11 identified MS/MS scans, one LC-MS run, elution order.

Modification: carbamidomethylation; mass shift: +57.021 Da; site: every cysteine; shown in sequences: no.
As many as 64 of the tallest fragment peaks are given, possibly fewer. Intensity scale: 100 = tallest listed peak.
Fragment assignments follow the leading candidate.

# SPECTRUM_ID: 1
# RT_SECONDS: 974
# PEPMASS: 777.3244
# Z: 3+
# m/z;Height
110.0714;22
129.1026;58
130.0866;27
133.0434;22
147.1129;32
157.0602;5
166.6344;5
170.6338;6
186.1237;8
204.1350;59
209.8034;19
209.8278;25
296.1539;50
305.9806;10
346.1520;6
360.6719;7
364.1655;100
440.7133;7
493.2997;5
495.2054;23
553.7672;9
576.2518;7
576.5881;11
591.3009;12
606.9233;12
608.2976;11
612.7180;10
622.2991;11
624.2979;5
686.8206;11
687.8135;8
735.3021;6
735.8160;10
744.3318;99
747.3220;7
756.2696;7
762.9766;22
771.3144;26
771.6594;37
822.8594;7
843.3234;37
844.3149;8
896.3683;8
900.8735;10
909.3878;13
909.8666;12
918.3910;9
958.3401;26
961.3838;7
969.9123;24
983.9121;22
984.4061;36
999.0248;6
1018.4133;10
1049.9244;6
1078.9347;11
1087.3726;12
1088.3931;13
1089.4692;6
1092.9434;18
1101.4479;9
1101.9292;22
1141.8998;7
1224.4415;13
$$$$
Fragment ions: 110.07 -> immonium H; 129.10 -> y1-18; 130.09 -> y1-17; 133.04 -> immonium C(cam); 147.11 -> y1; 186.12 -> y2-18; 204.14 -> y2; 296.15 -> b4(2+); 346.15 -> y3-18; 360.67 -> b5(2+); 364.17 -> y3; 495.21 -> y4; 553.77 -> b9(2+); 591.30 -> b4; 612.72 -> y10(2+); 622.30 -> b10(2+); 686.82 -> b11(2+); 735.82 -> b12-17(2+); 744.33 -> b12(2+); 756.27 -> y6; 771.31 -> p-18(3+); 771.66 -> p-17(3+); 843.32 -> y7; 909.39 -> b15-18(2+); 909.87 -> b15-17(2+); 918.39 -> b15(2+); 958.34 -> y8; 983.91 -> b16(2+); 984.41 -> b16(2+) iso1; 1078.93 -> y18-17(2+); 1087.37 -> y9; 1224.44 -> y10
Possible identities:
  RYRDESTPTHEDSCTMCGK: 0.99
Modifications: only the fixed ones
Precursor neutral mass: 2328.951 Da
Order not shown by the fragments: R1-D4, S6-T9, C14-T15

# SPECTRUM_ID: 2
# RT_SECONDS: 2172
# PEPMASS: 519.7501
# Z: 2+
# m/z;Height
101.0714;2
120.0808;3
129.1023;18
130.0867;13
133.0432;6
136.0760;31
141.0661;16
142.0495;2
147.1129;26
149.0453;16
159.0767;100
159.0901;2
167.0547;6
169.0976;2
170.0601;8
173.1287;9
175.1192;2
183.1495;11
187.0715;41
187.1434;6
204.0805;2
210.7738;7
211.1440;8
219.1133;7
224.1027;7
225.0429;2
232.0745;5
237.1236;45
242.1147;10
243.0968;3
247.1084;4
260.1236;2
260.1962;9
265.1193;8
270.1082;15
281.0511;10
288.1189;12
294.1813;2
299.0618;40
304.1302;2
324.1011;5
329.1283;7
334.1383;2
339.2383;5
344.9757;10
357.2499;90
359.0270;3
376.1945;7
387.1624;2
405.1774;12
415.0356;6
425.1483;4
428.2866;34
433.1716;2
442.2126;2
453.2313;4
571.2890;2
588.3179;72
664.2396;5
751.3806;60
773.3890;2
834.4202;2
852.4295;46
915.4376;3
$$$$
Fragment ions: 129.10 -> y1-18; 130.09 -> y1-17; 133.04 -> immonium C(cam); 136.08 -> immonium Y; 147.11 -> y1; 159.08 -> a2; 169.10 -> int. AP; 183.15 -> int. PL-28; 187.07 -> b2; 204.08 -> int. CA-28; 211.14 -> int. PL; 232.07 -> int. CA; 237.12 -> int. TY-28; 247.11 -> int. TY-18; 260.12 -> a3; 260.20 -> y2; 265.12 -> int. TY; 270.11 -> b3-18; 288.12 -> b3; 324.10 -> int. YC; 329.13 -> int. CAP; 339.24 -> y3-18; 357.25 -> y3; 376.19 -> y6(2+); 425.15 -> int. TYC; 428.29 -> y4; 433.17 -> b4-18; 442.21 -> int. CAPL; 453.23 -> y8-18(2+); 571.29 -> y5-17; 588.32 -> y5; 664.24 -> b6-18; 751.38 -> y6; 834.42 -> y7-18; 852.43 -> y7
Possible identities:
  DATYCAPLK: 0.99
Modifications: only the fixed ones
Precursor neutral mass: 1037.486 Da
Order not shown by the fragments: D1-A2

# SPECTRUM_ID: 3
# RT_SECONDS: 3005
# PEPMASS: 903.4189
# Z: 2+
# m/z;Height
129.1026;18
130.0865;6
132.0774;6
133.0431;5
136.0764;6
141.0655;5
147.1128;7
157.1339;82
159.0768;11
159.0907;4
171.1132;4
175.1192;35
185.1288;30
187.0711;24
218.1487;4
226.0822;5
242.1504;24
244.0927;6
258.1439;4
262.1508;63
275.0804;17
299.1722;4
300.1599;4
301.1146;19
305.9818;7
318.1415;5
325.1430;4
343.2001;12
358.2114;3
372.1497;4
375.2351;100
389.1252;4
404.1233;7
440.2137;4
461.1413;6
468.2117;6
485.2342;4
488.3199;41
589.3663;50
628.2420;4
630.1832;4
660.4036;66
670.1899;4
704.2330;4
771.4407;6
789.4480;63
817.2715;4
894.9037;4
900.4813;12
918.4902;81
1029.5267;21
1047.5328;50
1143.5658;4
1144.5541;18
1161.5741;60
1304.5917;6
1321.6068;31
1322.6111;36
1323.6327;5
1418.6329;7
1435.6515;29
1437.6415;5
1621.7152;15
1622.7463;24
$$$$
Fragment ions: 133.04 -> immonium C(cam); 157.13 -> a2; 159.08 -> int. GE-28; 171.11 -> int. IG; 175.12 -> y1; 185.13 -> b2; 187.07 -> int. GE; 226.08 -> int. EN-18; 242.15 -> b3; 244.09 -> int. EN; 262.15 -> y2; 275.08 -> int. NC; 301.11 -> int. GEN; 358.21 -> y3-17; 375.24 -> y3; 389.13 -> int. NCN; 404.12 -> int. ENC; 468.21 -> b5-17; 485.23 -> b5; 488.32 -> y4; 589.37 -> y5; 628.24 -> b6-17; 660.40 -> y6; 771.44 -> y7-18; 789.45 -> y7; 894.90 -> p-17(2+); 900.48 -> y8-18; 918.49 -> y8; 1029.53 -> y9-18; 1047.53 -> y9; 1143.57 -> y10-18; 1144.55 -> y10-17; 1161.57 -> y10; 1304.59 -> y11-17; 1321.61 -> y11; 1322.61 -> y11 iso1; 1418.63 -> y12-17; 1435.65 -> y12; 1621.72 -> y14
Possible identities:
  AIGENCNEEEATILSR: 0.99
Modifications: only the fixed ones
Precursor neutral mass: 1804.823 Da
Order not shown by the fragments: A1-I2

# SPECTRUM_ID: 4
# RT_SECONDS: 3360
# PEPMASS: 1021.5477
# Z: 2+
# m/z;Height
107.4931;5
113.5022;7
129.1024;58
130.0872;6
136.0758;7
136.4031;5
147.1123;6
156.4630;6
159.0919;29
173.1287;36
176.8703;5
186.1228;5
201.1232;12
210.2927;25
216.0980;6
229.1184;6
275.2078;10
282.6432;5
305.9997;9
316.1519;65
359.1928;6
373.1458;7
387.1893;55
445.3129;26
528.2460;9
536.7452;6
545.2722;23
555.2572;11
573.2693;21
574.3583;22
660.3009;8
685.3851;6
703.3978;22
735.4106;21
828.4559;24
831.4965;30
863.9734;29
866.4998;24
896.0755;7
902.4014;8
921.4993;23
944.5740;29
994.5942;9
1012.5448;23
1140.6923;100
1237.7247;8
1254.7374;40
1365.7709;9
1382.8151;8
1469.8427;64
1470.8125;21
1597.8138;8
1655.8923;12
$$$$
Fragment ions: 129.10 -> y1-18; 130.09 -> y1-17; 147.11 -> y1; 159.09 -> immonium W; 173.13 -> a2; 201.12 -> b2; 216.10 -> int. SQ; 229.12 -> int. ID; 275.21 -> y2; 316.15 -> b3; 359.19 -> a4; 387.19 -> b4; 445.31 -> y4; 545.27 -> a5; 555.26 -> b5-18; 573.27 -> b5; 574.36 -> y5; 660.30 -> b6; 685.39 -> y6-18; 703.40 -> y6; 735.41 -> y13(2+); 828.46 -> y14(2+); 831.50 -> y7; 863.97 -> y15(2+); 902.40 -> b8; 921.50 -> y16(2+); 944.57 -> y8; 1012.54 -> p-18(2+); 1140.69 -> y10; 1237.72 -> y11-17; 1254.74 -> y11; 1365.77 -> y12-17; 1382.82 -> y12; 1469.84 -> y13; 1597.81 -> b14; 1655.89 -> y14
Possible identities:
  SIDAWSQNPVLKEEGLKK: 0.99
Modifications: none
Precursor neutral mass: 2041.081 Da
Order not shown by the fragments: S1-I2, P9-V10, G15-L16

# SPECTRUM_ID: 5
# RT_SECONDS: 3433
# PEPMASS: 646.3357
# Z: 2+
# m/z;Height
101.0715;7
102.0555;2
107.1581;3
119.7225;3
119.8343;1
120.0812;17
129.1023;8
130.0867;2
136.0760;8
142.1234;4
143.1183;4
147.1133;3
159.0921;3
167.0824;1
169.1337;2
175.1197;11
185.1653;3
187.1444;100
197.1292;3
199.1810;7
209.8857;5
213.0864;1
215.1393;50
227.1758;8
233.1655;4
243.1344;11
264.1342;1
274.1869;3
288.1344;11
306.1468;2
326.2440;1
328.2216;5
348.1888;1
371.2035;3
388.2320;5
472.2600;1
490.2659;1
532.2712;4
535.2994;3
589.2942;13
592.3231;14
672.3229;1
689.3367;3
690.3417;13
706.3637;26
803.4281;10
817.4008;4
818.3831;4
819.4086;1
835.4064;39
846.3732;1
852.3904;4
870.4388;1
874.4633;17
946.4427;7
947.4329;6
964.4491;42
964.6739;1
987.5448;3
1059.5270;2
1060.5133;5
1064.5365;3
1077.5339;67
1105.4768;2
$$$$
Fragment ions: 102.06 -> immonium E; 120.08 -> immonium F; 175.12 -> y1; 187.14 -> a2; 197.13 -> b2-18; 199.18 -> int. IL-28; 215.14 -> b2; 227.18 -> int. IL; 243.13 -> int. LE; 274.19 -> y2; 328.22 -> b3; 371.20 -> y3-17; 388.23 -> y3; 535.30 -> y4; 592.32 -> y5; 689.34 -> y6-17; 706.36 -> y6; 817.40 -> y7-18; 818.38 -> y7-17; 835.41 -> y7; 946.44 -> y8-18; 964.45 -> y8; 1059.53 -> y9-18; 1060.51 -> y9-17; 1077.53 -> y9
Possible identities:
  TILEENGFNVR: 0.99
Modifications: none
Precursor neutral mass: 1290.657 Da
Order not shown by the fragments: T1-I2

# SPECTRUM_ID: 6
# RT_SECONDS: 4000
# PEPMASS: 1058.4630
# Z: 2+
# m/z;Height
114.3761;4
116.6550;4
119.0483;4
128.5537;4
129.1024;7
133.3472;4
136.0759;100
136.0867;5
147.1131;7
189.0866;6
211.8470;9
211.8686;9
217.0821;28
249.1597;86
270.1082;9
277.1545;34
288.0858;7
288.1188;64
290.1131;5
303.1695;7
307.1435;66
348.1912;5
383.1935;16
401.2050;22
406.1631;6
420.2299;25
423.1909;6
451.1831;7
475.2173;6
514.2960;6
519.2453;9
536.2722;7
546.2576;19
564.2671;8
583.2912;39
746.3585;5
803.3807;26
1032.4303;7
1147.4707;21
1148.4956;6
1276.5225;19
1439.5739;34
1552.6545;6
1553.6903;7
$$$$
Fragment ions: 129.10 -> y1-18; 136.08 -> immonium Y; 147.11 -> y1; 189.09 -> int. SE-28; 217.08 -> int. SE; 249.16 -> a2; 270.11 -> int. SEA-18; 277.15 -> b2; 288.12 -> int. SEA; 290.11 -> y2-17; 307.14 -> y2; 348.19 -> int. ALY; 401.21 -> int. ISEA; 420.23 -> y3; 475.22 -> b4-18; 536.27 -> a5; 546.26 -> b5-18; 564.27 -> b5; 583.29 -> y4; 746.36 -> y5; 803.38 -> y6; 1032.43 -> y8; 1147.47 -> y9; 1276.52 -> y10; 1439.57 -> y11; 1552.65 -> y12
Possible identities:
  YISEALYEDNDGYYICK: 0.99
Modifications: only the fixed ones
Precursor neutral mass: 2114.911 Da
Order not shown by the fragments: Y1-I2, S3-A5, N10-D11

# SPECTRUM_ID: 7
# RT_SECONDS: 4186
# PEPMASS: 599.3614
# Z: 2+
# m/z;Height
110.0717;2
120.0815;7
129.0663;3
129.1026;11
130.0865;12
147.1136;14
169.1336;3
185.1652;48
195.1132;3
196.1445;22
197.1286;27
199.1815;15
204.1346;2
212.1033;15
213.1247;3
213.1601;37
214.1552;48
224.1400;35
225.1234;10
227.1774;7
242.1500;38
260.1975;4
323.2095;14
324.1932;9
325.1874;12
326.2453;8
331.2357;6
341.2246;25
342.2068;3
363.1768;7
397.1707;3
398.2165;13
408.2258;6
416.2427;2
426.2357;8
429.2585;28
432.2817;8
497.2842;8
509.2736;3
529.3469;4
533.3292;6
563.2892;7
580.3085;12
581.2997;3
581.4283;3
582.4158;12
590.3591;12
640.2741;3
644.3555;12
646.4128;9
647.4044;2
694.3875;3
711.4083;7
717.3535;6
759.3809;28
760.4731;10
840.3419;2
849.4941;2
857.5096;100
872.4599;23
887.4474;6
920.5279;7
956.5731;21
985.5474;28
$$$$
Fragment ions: 129.10 -> y1-18; 130.09 -> y1-17; 147.11 -> y1; 169.13 -> int. VP-28; 197.13 -> int. VP; 212.10 -> int. PN; 214.16 -> a2; 224.14 -> b2-18; 225.12 -> b2-17; 242.15 -> b2; 260.20 -> y2; 323.21 -> b3-18; 324.19 -> b3-17; 325.19 -> int. PNL; 331.24 -> y3; 426.24 -> int. PNLT; 429.26 -> y8(2+); 432.28 -> y4; 533.33 -> y5; 590.36 -> p-18(2+); 646.41 -> y6; 857.51 -> y8; 920.53 -> b9-18; 956.57 -> y9
Possible identities:
  QLVPNLTTAIK: 0.99
Modifications: none
Precursor neutral mass: 1196.708 Da
Order not shown by the fragments: Q1-L2, P4-N5
Probable second peptide in the scan: VILIDFVGHGK, charge 2, m/z 599.36; its peaks: 204.13 -> y2; 213.16 -> b2; 326.25 -> b3; 398.22 -> y4; 497.28 -> y5; 644.36 -> y6; 759.38 -> y7; 872.46 -> y8; 985.55 -> y9

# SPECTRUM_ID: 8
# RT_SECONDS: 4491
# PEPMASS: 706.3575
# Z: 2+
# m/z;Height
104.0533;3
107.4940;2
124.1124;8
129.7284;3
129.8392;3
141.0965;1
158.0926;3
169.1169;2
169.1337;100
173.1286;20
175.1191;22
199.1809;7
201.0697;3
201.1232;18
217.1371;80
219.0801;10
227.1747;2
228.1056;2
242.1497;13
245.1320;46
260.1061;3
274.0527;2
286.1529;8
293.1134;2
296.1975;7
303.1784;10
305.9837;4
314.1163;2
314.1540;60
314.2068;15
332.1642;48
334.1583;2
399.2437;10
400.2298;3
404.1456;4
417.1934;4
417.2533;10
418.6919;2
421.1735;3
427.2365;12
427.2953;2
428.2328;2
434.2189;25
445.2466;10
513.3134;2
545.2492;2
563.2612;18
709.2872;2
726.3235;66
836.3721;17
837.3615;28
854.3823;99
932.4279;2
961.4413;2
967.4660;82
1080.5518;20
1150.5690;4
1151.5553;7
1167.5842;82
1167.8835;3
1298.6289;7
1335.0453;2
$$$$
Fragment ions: 104.05 -> immonium M; 158.09 -> y1-17; 173.13 -> int. SL-28; 175.12 -> y1; 199.18 -> int. LI-28; 201.07 -> int. MS-18; 201.12 -> int. SL; 217.14 -> a2; 219.08 -> int. MS; 227.17 -> int. LI; 242.15 -> int. IQ; 245.13 -> b2; 260.11 -> int. MQ; 286.15 -> y2-17; 293.11 -> int. YE; 296.20 -> int. SLI-18; 303.18 -> y2; 314.15 -> b3-18; 314.21 -> int. SLI; 332.16 -> b3; 417.19 -> y3-17; 417.25 -> a4; 418.69 -> y6-18(2+); 421.17 -> int. QYE; 427.24 -> b4-18; 434.22 -> y3; 445.25 -> b4; 545.25 -> y4-18; 563.26 -> y4; 726.32 -> y5; 836.37 -> y6-18; 837.36 -> y6-17; 854.38 -> y6; 967.47 -> y7; 1080.55 -> y8; 1167.58 -> y9; 1298.63 -> y10
Possible identities:
  LMSLIQYEMQR: 0.99
Modifications: none
Precursor neutral mass: 1410.700 Da
Order not shown by the fragments: none

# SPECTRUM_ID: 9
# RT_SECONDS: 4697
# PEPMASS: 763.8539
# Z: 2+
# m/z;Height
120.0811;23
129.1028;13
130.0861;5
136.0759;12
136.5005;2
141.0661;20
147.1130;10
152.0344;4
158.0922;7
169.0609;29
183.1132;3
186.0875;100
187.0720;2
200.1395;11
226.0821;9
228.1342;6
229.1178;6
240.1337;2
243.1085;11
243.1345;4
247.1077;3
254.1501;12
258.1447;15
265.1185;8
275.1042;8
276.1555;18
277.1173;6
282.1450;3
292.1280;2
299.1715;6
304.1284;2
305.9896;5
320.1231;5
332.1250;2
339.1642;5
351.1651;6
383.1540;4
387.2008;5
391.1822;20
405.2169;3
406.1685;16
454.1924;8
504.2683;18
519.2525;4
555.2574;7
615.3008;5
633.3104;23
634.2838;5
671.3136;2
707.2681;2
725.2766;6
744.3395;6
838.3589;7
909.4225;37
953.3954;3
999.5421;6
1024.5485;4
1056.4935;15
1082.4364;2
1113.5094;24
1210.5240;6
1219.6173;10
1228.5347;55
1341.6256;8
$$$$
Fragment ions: 120.08 -> immonium F; 129.10 -> y1-18; 130.09 -> y1-17; 147.11 -> y1; 158.09 -> a2; 169.06 -> b2-17; 186.09 -> b2; 200.14 -> int. NL-28; 228.13 -> int. NL; 229.12 -> int. LD; 243.13 -> int. EL; 258.14 -> y2-18; 276.16 -> y2; 277.12 -> int. FE; 282.15 -> b3-17; 299.17 -> b3; 320.12 -> int. DGF; 391.18 -> y3; 454.19 -> b5-17; 504.27 -> y4; 615.30 -> y5-18; 633.31 -> y5; 671.31 -> y11(2+); 744.34 -> y6-18; 909.42 -> y7; 1056.49 -> y8; 1113.51 -> y9; 1210.52 -> y10-18; 1228.53 -> y10; 1341.63 -> y11
Possible identities:
  ANLDGFFEELDEK: 0.99
Modifications: none
Precursor neutral mass: 1525.693 Da
Order not shown by the fragments: A1-N2, F7-E8

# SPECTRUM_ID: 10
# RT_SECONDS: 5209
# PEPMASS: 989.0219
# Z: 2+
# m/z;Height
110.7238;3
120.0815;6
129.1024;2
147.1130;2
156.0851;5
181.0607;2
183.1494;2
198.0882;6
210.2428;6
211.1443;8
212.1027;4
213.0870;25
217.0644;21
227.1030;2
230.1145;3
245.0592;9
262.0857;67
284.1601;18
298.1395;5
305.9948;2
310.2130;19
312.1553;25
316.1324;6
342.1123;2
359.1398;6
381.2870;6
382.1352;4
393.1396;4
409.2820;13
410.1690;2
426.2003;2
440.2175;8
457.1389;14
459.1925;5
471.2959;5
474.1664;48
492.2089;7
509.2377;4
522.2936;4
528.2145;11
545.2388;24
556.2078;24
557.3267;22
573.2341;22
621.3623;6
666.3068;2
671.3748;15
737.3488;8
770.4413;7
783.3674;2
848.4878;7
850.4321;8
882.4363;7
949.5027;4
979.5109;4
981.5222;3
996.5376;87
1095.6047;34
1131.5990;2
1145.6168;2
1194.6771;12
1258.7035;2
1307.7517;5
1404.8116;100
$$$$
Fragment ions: 129.10 -> y1-18; 147.11 -> y1; 183.15 -> int. PL-28; 198.09 -> b2-64; 211.14 -> int. PL; 212.10 -> int. NP; 213.09 -> int. PD; 227.10 -> int. PE; 245.06 -> b2-17; 262.09 -> b2; 298.14 -> int. PEA; 310.21 -> int. VPL; 312.16 -> int. PDV; 342.11 -> b3-17; 359.14 -> b3; 409.28 -> int. VPLV; 410.17 -> b4-64; 426.20 -> int. NPDV; 440.22 -> int. PEVN; 457.14 -> b4-17; 474.17 -> b4; 509.24 -> b5-64; 522.29 -> int. PDVPL; 545.24 -> a5; 556.21 -> b5-17; 557.33 -> y5; 573.23 -> b5; 621.36 -> int. PDVPLV; 666.31 -> int. PEVNPE; 671.37 -> y6; 770.44 -> y7; 783.37 -> b7; 882.44 -> b8; 979.51 -> y9-17; 996.54 -> y9; 1095.60 -> y10; 1194.68 -> y11; 1307.75 -> y12; 1404.81 -> y13
Possible identities:
  M(ox)NPDVPLVVPEVNPEAIK: 0.99
Modifications: oxidation on M1
Precursor neutral mass: 1976.029 Da
Order not shown by the fragments: M1-N2, P10-E11, P14-I17

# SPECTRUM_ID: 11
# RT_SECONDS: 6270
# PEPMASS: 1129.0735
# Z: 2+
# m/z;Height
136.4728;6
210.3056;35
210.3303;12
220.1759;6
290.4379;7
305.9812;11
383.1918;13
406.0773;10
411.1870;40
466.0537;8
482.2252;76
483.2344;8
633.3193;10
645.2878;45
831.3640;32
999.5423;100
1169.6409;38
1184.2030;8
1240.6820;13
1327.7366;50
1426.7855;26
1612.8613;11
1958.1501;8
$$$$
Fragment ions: 383.19 -> a4; 411.19 -> b4; 482.23 -> b5; 633.32 -> y5; 645.29 -> b6; 831.36 -> b7; 999.54 -> y9; 1169.64 -> y11; 1240.68 -> y12; 1426.79 -> y14; 1612.86 -> y15
Possible identities:
  (pyro)-QEGIAYWVSAGLPAVVACVQR: 0.90
Modifications: cyclisation to pyroglutamate on the N-terminus
Precursor neutral mass: 2256.132 Da
Order not shown by the fragments: Q1-I4, V8-S9, G11-L12, P13-V16, A17-R21

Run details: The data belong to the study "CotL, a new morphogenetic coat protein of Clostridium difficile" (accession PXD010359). This sample is of Clostridioides difficile 630 origin. The study characterises CotL, a spore coat protein of Clostridioides difficile needed for assembly of the spore coat and exosporium. Shotgun proteomics of purified spores was used to identify spore proteins. Only one run, from strain 630 spores, is deposited here. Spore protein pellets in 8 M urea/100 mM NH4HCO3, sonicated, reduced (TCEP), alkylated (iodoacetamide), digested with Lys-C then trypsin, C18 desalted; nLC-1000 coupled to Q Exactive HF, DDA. The proteins had been digested by trypsin. MS/MS on Q Exactive HF, fragmentation by HCD.